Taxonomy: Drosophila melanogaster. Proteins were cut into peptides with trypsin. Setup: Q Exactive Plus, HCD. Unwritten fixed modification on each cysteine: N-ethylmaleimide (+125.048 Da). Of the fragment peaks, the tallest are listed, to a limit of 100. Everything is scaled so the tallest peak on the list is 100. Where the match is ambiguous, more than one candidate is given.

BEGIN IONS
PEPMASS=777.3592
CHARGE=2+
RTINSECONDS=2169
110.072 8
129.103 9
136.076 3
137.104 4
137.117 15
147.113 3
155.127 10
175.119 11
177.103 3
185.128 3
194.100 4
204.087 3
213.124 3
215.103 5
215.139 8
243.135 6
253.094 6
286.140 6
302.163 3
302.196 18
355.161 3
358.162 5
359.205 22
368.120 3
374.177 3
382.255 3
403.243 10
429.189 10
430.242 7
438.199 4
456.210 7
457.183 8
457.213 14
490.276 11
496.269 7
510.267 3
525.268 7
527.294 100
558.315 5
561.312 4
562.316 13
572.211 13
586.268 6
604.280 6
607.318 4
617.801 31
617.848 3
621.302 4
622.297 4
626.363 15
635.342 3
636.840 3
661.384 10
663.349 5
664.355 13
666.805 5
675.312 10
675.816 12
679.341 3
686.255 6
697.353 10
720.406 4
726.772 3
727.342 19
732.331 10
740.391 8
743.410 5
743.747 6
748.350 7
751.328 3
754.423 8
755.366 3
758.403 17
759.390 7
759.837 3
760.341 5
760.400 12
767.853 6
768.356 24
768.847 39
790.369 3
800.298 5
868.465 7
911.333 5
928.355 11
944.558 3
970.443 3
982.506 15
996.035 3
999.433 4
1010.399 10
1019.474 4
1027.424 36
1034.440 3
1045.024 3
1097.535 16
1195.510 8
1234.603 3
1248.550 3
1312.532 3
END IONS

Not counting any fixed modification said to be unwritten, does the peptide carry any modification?
None.

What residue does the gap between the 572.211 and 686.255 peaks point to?
The observed gap, 114.044, agrees with the residue mass of asparagine (N), 114.043.

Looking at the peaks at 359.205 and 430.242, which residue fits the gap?
Subtraction gives 71.037, which matches the residue mass of alanine (A) (71.037).

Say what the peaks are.
175.119: y1 | 359.205: y3 | 430.242: y4 | 527.294: y5 | 626.363: y6 | 754.423: y7 | 868.465: y8 | 982.506: y9 | 1097.535: y10 | 1234.603: y11 | 617.801: y11^2 | 675.312: y12^2 | 457.183: b4 | 572.211: b5 | 686.255: b6 | 800.298: b7 | 928.355: b8 | 1027.424: b9 | 1195.510: b11 | 510.267: y5-NH3 | 666.805: y12-NH3^2 | 911.333: b8-NH3 | 1010.399: b9-NH3 | 177.103: a2 | 429.189: a4 | 999.433: a9 | 768.356: p-H2O^2 | 768.847: p-NH3^2 | 253.094: int DH | 368.120: int DHD | 110.072: imm(H) | 675.816: y12^2+i

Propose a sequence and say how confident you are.
GFDHDNNQVPAPSR (high)

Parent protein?
LD41948p (CG5100, Q9VPD7), residues 436 to 449 (not unique: other genes encoding it, 1).

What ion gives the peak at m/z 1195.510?
The signal at m/z 1195.510 corresponds to b11, namely the first 11 residues (GFDHDNNQVPA), charge 1+.